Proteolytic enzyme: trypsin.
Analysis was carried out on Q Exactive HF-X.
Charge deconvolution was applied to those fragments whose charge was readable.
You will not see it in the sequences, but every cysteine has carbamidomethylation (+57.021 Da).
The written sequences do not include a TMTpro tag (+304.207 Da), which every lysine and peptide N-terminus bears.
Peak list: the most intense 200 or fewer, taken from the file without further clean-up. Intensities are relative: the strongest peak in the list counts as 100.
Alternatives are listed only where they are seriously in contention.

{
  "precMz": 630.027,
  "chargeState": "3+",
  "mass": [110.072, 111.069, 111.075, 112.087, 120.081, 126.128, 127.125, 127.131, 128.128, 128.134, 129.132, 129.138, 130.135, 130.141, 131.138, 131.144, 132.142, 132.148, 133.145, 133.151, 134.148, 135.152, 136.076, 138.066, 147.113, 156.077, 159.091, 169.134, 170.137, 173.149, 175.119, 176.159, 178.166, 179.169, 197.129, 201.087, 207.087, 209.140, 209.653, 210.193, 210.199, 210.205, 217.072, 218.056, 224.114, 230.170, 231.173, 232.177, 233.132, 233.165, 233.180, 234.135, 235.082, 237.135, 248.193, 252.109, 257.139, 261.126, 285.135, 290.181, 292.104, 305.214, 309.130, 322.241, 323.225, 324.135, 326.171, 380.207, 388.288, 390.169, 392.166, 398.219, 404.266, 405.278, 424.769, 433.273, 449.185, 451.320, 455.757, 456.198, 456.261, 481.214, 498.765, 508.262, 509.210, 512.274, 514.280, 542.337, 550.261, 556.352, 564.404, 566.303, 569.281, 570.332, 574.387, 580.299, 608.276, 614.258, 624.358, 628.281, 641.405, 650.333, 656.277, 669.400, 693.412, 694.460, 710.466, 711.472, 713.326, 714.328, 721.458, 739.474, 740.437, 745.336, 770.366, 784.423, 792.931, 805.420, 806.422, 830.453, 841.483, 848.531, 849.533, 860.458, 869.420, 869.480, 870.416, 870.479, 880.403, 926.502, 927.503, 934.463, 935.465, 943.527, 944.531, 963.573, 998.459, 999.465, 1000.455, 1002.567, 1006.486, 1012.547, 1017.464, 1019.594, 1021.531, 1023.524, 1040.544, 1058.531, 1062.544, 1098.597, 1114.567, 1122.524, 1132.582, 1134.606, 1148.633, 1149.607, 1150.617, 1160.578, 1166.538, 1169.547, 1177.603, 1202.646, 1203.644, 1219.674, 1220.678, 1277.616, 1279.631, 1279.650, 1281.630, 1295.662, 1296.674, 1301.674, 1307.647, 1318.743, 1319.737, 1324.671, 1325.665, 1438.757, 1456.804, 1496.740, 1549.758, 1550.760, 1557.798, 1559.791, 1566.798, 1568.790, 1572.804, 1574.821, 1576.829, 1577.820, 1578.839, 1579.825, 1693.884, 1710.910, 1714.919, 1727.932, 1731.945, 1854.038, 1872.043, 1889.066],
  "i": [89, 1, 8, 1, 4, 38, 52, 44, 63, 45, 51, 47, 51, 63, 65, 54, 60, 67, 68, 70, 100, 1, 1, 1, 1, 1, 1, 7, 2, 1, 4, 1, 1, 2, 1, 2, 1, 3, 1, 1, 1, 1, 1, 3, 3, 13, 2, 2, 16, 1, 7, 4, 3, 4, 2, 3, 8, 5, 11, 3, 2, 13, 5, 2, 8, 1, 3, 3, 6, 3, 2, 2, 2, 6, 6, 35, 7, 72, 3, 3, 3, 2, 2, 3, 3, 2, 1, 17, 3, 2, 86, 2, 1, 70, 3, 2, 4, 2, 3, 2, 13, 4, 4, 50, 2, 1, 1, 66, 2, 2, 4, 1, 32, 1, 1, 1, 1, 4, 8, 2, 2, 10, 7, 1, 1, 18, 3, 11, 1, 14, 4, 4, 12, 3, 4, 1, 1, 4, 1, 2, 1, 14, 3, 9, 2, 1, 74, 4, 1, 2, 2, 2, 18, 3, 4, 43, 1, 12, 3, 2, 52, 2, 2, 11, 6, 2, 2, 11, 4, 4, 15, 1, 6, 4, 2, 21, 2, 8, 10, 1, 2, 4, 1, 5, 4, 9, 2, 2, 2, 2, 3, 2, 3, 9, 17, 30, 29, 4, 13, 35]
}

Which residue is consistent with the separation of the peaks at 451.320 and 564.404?
The spacing comes out at 113.084. That corresponds to leucine or isoleucine (L/I), residue mass 113.084.

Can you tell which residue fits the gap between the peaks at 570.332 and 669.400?
The interval measures 99.068 and matches valine (V), residue mass 99.068.

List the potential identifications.
QHVAEGNHFIK
Certainty: 99%

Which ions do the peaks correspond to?
451.32 y1 +K, 564.40 y2 +I, 711.47 y3 +F, 848.53 y4 +H, 424.77 y4++, 1019.59 y6 +GN, 1148.63 y7 +E, 1219.67 y8 +A, 1318.74 y9 +V, 433.27 b1 +Q, 570.33 b2 +H, 669.40 b3 +V, 740.44 b4 +A, 869.48 b5 +E, 926.50 b6 +G, 1040.54 b7 +N, 1177.60 b8 +H, 1324.67 b9 +F, 1002.57 y6-NH3, 1202.65 y8-NH3, 1023.52 b7-NH3, 1160.58 b8-NH3, 580.30 b8-H2O++, 1307.65 b9-NH3, 405.28 a1, 542.34 a2, 641.41 a3, 841.48 a5, 1012.55 a7, 1149.61 a8, 1296.67 a9, 624.36 p-NH3+++, 944.53 p++, 201.09 internal-AE, 209.14 internal-HV-CO, 224.11 internal-NH-CO, 237.14 internal-HV, 252.11 internal-NH, 257.14 internal-HF-CO, 285.14 internal-HF, 309.13 internal-GNH, 398.22 internal-HFI, 456.20 internal-GNHF, 110.07 H immonium, 120.08 F immonium, 305.21 cleaved tag, 126.13 reporter ion, 127.13 reporter ion, 127.13 reporter ion, 128.13 reporter ion, 128.13 reporter ion, 129.13 reporter ion, 129.14 reporter ion, 130.14 reporter ion, 130.14 reporter ion, 131.14 reporter ion, 131.14 reporter ion, 132.14 reporter ion, 132.15 reporter ion, 133.15 reporter ion, 133.15 reporter ion, 134.15 reporter ion, 135.15 reporter ion, 111.08 H immonium iso1, 849.53 y4 iso1, 870.48 b5 iso1, 927.50 b6 iso1, 1150.62 a8 iso1, 1203.64 y8-NH3 iso1, 1220.68 y8 iso1, 1319.74 y9 iso1, 1325.67 b9 iso1

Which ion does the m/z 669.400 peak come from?
The ion b3 gives the peak at m/z 669.400; it corresponds to the first 3 residues (QHV), charge 1+.

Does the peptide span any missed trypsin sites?
No missed cleavages.